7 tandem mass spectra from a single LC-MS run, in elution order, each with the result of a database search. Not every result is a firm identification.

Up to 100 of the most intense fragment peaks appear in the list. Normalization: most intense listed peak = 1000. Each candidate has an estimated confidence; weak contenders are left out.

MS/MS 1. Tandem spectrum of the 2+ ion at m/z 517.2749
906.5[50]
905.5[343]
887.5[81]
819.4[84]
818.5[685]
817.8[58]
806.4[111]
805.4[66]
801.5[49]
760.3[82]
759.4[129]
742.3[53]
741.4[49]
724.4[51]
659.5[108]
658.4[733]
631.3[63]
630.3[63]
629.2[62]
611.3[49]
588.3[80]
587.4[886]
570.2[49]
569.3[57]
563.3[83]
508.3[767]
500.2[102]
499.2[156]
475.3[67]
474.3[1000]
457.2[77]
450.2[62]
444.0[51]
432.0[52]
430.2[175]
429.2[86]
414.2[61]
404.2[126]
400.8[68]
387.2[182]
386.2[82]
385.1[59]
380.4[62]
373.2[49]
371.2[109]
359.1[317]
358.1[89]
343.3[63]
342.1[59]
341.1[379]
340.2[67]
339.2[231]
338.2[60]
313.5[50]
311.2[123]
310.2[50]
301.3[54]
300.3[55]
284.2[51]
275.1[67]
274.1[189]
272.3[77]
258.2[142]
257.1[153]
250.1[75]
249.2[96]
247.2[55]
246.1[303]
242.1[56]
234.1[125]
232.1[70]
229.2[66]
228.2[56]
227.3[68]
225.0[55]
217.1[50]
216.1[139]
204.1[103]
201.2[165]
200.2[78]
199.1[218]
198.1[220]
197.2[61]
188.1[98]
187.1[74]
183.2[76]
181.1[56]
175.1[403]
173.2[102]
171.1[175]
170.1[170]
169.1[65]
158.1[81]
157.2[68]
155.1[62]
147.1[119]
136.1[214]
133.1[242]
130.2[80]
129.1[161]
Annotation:
m/z 474.3: y4
m/z 587.4: y5
m/z 508.3: parent-H2O++
m/z 658.4: y6
m/z 818.5: y7
m/z 175.1: y1
m/z 905.5: y8
m/z 359.1: b3-NH3
m/z 198.1: b2-H2O
m/z 274.1: y2
m/z 387.2: y3
m/z 430.2: b4-NH3
m/z 257.1: y2-NH3
m/z 216.1: b2
m/z 659.5: y6 isotope
m/z 188.1: a2
m/z 358.1: b3-H2O
m/z 429.2: b4-H2O
m/z 819.4: y7 isotope
m/z 588.3: y5 isotope
m/z 457.2: y4-NH3
m/z 157.2: y1-H2O
m/z 475.3: y4 isotope
m/z 630.3: b6-NH3
m/z 629.2: b6-H2O
m/z 569.3: y5-H2O
m/z 742.3: b7-H2O
m/z 906.5: y8 isotope
m/z 801.5: y7-NH3
What it could be:
- QSC[Carbamidomethyl]ALSLVR, almost certain
Protein's organism: Homo sapiens
Cleavage: one end was not made by the enzyme
Residues whose order the peaks leave open: none

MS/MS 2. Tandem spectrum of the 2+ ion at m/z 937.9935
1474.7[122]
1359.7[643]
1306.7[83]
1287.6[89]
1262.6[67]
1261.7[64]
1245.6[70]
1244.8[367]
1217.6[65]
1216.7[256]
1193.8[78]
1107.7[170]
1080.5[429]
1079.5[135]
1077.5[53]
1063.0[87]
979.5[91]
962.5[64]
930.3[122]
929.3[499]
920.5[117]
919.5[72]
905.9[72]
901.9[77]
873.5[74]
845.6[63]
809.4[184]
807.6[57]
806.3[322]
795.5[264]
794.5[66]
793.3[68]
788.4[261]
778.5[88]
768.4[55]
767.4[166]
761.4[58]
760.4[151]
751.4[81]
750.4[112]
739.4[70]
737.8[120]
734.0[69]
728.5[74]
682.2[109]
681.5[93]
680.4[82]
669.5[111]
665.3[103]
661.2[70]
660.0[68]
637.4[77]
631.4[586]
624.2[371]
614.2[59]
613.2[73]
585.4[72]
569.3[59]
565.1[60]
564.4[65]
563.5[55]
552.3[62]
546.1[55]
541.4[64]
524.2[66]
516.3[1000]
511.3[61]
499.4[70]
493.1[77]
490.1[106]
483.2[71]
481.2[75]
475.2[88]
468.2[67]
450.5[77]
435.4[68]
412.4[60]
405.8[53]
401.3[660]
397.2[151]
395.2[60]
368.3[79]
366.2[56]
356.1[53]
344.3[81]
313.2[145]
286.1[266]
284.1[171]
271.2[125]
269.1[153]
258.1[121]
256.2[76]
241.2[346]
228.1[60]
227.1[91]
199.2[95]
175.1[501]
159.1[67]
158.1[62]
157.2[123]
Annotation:
m/z 516.3: y4
m/z 401.3: y3
m/z 1359.7: b11
m/z 631.4: y5
m/z 175.1: y1
m/z 929.3: parent-H2O++
m/z 1080.5: y9
m/z 1244.8: b10
m/z 286.1: b2
m/z 795.5: b6
m/z 1216.7: a10
m/z 1107.7: b9
m/z 767.4: a6
m/z 269.1: b2-NH3
m/z 271.2: y2-NH3
m/z 157.2: y1-H2O
m/z 1474.7: b12
m/z 258.1: a2
m/z 750.4: y6-H2O
m/z 665.3: b5-NH3
m/z 979.5: b8
m/z 778.5: b6-NH3
m/z 1306.7: y11
m/z 680.4: b11++
m/z 1193.8: y10
m/z 499.4: y4-NH3
m/z 1245.6: b10 isotope
m/z 159.1: imm. W
m/z 962.5: b8-NH3
m/z 552.3: b4-NH3
m/z 569.3: b4
m/z 366.2: b3-NH3
m/z 768.4: y6
What it could be:
- REPWLLPSQHN[Deamidated]DIIR, almost certain
Protein's organism: Homo sapiens
Residues whose order the peaks leave open: R1-E2, P3-W4, P7-S8

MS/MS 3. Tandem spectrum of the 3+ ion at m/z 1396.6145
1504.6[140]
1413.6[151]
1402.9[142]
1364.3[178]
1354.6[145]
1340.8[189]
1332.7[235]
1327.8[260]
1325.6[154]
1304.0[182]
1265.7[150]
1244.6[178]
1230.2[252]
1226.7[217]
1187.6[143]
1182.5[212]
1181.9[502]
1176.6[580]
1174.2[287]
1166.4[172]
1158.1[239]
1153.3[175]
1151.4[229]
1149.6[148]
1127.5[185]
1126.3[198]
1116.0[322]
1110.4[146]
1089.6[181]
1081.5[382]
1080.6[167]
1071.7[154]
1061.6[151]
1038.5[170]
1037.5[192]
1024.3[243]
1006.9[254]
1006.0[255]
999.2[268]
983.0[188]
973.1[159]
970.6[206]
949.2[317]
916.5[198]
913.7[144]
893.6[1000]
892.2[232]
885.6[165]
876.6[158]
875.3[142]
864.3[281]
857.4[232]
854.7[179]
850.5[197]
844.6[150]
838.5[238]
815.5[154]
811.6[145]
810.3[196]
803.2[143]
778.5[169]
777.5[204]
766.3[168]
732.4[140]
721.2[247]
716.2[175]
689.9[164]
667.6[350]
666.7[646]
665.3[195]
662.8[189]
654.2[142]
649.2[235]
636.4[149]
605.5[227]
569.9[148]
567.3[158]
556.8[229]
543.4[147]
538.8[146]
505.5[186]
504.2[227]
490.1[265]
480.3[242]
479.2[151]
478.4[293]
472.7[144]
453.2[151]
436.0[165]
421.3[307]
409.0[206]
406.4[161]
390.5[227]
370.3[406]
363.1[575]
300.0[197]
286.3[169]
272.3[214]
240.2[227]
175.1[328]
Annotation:
m/z 893.6: y17++
m/z 1176.6: y11
m/z 363.1: y3
m/z 1181.9: y22++ or y31+++
m/z 175.1: y1
m/z 1116.0: y21++
m/z 478.4: y4
m/z 1024.3: b8
m/z 838.5: b7
m/z 1332.7: y12
m/z 300.0: b2
m/z 1304.0: y24++
m/z 1153.3: b9
What it could be:
- LWEQSGHWEHYQEDMFAVQPPGSDRPPSSQSDDSTR with an M+1 precursor, highly likely
Protein's organism: Homo sapiens
Residues whose order the peaks leave open: L1-W2, E3-H7, H10-Q12, E13-M15, F16-Q19, P20-D24, P26-D32, S34-T35

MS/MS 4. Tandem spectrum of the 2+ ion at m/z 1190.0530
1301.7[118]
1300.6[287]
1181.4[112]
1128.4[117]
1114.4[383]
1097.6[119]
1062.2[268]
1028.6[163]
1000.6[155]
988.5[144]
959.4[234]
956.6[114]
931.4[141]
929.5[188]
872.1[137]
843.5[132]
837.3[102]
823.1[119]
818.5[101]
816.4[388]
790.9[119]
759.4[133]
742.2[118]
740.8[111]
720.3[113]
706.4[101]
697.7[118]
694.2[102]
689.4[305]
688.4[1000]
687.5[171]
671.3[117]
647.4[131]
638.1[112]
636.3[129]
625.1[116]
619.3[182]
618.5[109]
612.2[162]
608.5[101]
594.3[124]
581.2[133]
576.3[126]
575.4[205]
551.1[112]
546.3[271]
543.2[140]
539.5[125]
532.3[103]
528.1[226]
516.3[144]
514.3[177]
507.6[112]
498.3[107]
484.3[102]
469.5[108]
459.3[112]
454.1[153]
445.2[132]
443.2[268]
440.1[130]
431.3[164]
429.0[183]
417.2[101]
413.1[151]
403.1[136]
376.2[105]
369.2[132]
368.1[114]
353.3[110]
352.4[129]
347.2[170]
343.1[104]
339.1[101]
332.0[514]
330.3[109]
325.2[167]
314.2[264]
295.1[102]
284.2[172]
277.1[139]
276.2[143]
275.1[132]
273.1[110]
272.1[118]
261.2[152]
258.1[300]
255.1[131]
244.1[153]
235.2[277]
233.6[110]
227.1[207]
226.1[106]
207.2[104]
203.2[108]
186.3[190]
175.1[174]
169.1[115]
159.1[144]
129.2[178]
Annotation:
m/z 688.4: y6
m/z 332.0: b3
m/z 816.4: y7
m/z 1114.4: y10
m/z 689.4: y6 isotope
m/z 1300.6: y11
m/z 546.3: b5
m/z 314.2: b3-H2O
m/z 528.1: b5-H2O
m/z 929.5: y8
m/z 175.1: y1 or a2
m/z 431.3: b4
m/z 1000.6: y9
m/z 244.1: y2-H2O
m/z 413.1: b4-H2O
m/z 159.1: imm. W
m/z 403.1: a4
m/z 1301.7: y11 isotope
m/z 671.3: y6-NH3
m/z 203.2: b2
m/z 376.2: y3
What it could be:
- DSEVDFEQQWNALKPNTNSR with an M+1 precursor, almost certain
Protein's organism: Homo sapiens
Residues whose order the peaks leave open: D1-S2, F6-Q9, P15-T17, N18-R20

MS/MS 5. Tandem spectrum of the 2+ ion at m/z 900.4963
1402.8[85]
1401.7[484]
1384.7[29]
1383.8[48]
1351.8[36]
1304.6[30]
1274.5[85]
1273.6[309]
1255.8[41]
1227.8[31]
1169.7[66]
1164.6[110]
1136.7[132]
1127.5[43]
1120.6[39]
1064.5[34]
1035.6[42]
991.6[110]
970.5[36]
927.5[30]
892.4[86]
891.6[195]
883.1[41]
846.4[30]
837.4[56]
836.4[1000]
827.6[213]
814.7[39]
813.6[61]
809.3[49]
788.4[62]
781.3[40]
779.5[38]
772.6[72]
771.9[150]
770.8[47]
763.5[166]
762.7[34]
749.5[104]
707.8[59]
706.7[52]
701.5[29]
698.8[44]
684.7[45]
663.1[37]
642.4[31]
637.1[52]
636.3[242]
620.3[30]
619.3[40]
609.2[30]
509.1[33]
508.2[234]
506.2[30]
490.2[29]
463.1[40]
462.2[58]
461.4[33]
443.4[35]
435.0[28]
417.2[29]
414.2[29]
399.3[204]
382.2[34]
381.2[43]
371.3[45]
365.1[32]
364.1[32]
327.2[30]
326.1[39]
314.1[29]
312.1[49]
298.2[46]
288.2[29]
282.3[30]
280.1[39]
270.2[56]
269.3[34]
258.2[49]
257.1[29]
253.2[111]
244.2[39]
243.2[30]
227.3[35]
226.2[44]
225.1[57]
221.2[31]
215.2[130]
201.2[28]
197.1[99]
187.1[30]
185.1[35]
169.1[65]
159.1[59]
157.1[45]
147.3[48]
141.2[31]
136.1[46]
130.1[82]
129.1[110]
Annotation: -
What it could be: unassigned

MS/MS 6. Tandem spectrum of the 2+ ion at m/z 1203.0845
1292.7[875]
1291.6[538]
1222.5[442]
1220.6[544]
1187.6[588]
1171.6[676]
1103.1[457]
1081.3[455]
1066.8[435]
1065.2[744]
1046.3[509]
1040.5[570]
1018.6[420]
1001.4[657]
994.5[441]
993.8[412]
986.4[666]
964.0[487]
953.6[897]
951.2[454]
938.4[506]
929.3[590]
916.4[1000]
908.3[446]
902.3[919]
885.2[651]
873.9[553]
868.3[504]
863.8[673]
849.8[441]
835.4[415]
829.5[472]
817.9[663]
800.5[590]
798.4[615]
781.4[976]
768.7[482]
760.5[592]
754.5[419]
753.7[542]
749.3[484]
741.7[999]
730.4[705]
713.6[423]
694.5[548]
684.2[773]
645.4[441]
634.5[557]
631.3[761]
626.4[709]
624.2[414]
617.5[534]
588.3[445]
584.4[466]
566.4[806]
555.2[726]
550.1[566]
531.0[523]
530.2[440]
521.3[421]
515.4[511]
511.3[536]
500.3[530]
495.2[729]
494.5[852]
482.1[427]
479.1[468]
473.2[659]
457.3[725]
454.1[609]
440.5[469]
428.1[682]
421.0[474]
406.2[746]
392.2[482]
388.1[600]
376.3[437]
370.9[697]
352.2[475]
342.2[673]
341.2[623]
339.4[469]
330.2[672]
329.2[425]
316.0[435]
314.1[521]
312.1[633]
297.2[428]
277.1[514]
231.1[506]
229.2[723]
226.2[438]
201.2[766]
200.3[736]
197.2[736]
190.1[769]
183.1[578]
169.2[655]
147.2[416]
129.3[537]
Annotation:
m/z 781.4: y7
m/z 566.4: y5
m/z 201.2: a2
m/z 406.2: y4
m/z 229.2: b2
m/z 626.4: b6
m/z 694.5: y6
m/z 1291.6: y12
m/z 511.3: b5-H2O
m/z 994.5: y9
m/z 147.2: y1
What it could be:
- DIGDQPVFEIPLSNVSQC[Carbamidomethyl]TTGK, more likely than not

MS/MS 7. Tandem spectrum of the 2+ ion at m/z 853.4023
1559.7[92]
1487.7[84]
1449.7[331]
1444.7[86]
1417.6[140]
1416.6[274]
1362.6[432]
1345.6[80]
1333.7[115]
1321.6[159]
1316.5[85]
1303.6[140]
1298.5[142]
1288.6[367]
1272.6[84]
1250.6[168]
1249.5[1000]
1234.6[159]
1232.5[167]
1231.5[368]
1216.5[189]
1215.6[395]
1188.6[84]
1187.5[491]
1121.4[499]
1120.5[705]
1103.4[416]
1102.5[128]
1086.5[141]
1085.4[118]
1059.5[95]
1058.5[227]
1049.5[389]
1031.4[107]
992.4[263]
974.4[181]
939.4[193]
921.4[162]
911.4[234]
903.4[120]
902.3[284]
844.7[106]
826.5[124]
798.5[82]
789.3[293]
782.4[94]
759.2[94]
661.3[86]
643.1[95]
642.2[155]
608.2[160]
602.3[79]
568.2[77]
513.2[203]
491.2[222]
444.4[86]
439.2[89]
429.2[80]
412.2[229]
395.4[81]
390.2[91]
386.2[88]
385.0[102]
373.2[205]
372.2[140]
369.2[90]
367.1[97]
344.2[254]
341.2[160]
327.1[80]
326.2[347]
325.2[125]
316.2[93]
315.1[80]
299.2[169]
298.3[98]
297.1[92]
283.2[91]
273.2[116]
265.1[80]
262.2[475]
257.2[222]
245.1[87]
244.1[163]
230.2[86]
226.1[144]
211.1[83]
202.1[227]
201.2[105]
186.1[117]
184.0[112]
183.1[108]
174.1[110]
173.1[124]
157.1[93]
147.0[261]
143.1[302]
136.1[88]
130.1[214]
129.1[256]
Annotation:
m/z 1249.5: y10
m/z 1120.5: y9
m/z 1121.4: y9 isotope
m/z 262.2: y2
m/z 1362.6: y11
m/z 1103.4: y9-NH3
m/z 1215.6: b11
m/z 1049.5: y8
m/z 326.2: b4-H2O
m/z 1449.7: y12
m/z 143.1: b2
m/z 789.3: y6
m/z 902.3: y7
m/z 1416.6: a13
m/z 147.0: y1
m/z 129.1: y1-H2O
m/z 344.2: b4
m/z 491.2: y4
m/z 257.2: b3
m/z 1216.5: b11 isotope
m/z 1250.6: y10 isotope
m/z 244.1: y2-H2O
m/z 642.2: y5
m/z 1298.5: b12-H2O
m/z 372.2: y3-H2O
m/z 1102.5: y9-H2O
m/z 903.4: y7 isotope
m/z 1031.4: y8-H2O
m/z 782.4: y13++
m/z 316.2: a4
m/z 1559.7: b14
m/z 390.2: y3
m/z 439.2: b5-H2O
m/z 1444.7: b13
m/z 1316.5: b12
m/z 1345.6: y11-NH3
m/z 429.2: a5
m/z 568.2: b6-H2O
What it could be:
- AANSLEAFIFETQDK, carrying a sodium ion in place of a proton (+21.982 Da) at an undetermined site, highly likely
Protein's organism: Homo sapiens

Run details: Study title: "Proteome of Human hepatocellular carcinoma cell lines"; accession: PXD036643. organism=Homo sapiens. The digestion used trypsin. Instrument: Q Exactive HF; fragmentation: HCD. Fragment m/z values are accurate only to about 0.5.